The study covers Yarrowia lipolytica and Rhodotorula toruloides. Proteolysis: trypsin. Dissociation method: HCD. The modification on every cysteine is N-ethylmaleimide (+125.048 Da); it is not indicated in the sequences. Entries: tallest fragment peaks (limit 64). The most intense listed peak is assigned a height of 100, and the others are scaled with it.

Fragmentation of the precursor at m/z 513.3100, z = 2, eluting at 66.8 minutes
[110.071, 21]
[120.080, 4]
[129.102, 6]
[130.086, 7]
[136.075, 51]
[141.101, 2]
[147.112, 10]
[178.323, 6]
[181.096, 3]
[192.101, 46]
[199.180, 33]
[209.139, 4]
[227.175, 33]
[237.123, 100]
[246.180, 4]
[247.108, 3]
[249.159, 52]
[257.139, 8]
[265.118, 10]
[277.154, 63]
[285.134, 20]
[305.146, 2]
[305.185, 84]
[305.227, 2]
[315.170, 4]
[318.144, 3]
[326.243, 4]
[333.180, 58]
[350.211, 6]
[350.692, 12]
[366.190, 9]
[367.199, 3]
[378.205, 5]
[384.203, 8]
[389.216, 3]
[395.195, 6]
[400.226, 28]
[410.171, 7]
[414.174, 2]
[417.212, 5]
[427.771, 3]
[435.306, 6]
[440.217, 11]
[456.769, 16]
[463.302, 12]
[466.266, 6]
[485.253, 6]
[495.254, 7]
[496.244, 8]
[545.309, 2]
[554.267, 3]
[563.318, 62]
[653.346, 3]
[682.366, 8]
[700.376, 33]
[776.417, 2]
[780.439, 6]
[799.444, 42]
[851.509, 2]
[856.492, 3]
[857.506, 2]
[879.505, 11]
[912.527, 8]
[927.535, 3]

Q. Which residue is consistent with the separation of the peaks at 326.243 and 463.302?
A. That is a gap of 137.059, so it matches histidine (H) (residue mass 137.059).

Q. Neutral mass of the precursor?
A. The value is 1024.605 Da, the product of (m/z − 1.00728) and 2.

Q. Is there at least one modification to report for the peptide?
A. No, nothing to report.

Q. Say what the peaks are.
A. 147.112 = y1 +K | 246.180 = y2 +V | 466.266 = y4 +GY | 563.318 = y5 +P | 700.376 = y6 +H | 350.692 = y6++ | 799.444 = y7 +V | 400.226 = y7++ | 912.527 = y8 +L | 456.769 = y8++ | 227.175 = b2 +LL | 326.243 = b3 +V | 463.302 = b4 +H | 780.439 = b7 +PGY | 879.505 = b8 +V | 129.102 = y1-H2O | 130.086 = y1-NH3 | 199.180 = a2 | 435.306 = a4 | 851.509 = a8 | 318.144 = int PGY | 417.212 = int PGYV | 110.071 = Imm-H | 136.075 = Imm-Y

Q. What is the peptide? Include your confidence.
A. LLVHPGYVK (0.99)

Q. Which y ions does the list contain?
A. y1, y2, y4, y5, y6, y7 and y8.

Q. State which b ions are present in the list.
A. b2, b3, b4, b7 and b8.

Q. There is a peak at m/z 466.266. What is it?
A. That's y4 at m/z 466.266, in other words the last 4 residues (GYVK), charge 1+.

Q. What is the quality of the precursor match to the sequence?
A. Since the calculated m/z is 513.3108, the error works out to -1.5 ppm.